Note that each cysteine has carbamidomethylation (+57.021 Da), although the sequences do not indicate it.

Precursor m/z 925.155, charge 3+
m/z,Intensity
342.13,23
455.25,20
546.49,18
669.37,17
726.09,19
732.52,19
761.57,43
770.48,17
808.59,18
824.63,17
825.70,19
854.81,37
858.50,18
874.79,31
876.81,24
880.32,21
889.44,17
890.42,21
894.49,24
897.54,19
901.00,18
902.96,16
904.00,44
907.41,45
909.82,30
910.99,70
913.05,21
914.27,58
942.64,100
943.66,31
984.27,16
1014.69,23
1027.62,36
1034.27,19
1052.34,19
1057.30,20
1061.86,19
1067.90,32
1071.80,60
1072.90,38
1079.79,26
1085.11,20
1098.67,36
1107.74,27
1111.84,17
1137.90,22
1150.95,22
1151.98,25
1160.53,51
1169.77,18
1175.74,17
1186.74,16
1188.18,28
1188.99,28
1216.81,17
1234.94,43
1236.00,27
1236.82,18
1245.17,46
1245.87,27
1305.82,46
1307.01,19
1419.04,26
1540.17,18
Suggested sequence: [Carbamyl]-GLAGLSEEQVAASVIAYEPIWAIGTGK
Probability correct: 85%
Next best: anything else 15%
PTMs: carbamylation on the N-terminus
Share of listed intensity explained: 40%
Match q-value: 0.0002
Protein's organism: Bacillus subtilis
Observed mass: 2772.443 Da
Stretches of unproven order: G1-A3, G4-L5, S6-E7, E8-V10, S13-I15, P19-I20, A22-K27
Annotated peaks:
942.64 y9
1071.80 y10
1160.53 y22++
1245.17 y24++
1305.82 y12
1234.94 y11 or b24++
761.57 b16-H2O++
1072.90 y10 iso1
1027.62 b10
1098.67 b11
943.66 y9 iso1
1107.74 y21-H2O++
455.25 b5
1307.01 y12 iso1
726.09 b15-H2O++
1052.34 y20++
732.52 y7
1169.77 b12
546.49 y6
770.48 b16++
1216.81 y23++ or y11-H2O

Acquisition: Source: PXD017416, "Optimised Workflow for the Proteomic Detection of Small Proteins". The origin of the sample is Bacillus subtilis subsp. subtilis str. 168. Experimental condition: strain: 168 trp+; material: cells; extract: Lys-C digest; method: LTQ Orbitrap Elite, CID. The spectra were recorded with CID fragmentation. Expect fragment mass errors of up to 0.5 m/z.